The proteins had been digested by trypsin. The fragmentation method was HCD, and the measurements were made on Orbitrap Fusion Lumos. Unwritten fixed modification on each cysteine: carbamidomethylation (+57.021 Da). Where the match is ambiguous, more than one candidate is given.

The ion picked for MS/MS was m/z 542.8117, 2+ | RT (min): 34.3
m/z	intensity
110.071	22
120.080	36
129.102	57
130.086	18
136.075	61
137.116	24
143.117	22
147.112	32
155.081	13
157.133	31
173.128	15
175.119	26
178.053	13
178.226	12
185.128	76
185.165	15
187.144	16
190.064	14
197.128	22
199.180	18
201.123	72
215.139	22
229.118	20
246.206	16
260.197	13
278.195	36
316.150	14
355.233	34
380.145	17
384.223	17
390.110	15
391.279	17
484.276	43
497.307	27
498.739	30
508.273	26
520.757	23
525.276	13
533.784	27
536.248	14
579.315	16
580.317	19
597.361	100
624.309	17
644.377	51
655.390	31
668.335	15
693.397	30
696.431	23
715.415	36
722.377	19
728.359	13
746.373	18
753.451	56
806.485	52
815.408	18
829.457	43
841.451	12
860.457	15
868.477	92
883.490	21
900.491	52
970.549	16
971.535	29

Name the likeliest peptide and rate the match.
- LAANAFLAQR[Label:13C(6)15N(4)] (confident)

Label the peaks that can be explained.
120.08: imm. F, 157.13: a2, 185.13: b2, 384.22: y3, 497.31: y4, 644.38: y5, 715.42: y6, 829.46: y7, 900.49: b9, 971.54: y9

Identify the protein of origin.
UDP-glucose 6-dehydrogenase (UGDH, O60701), residues 221 to 230.

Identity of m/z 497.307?
m/z 497.307 is y4: the last 4 residues (LAQR), charge 1+.

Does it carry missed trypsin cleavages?
No, none.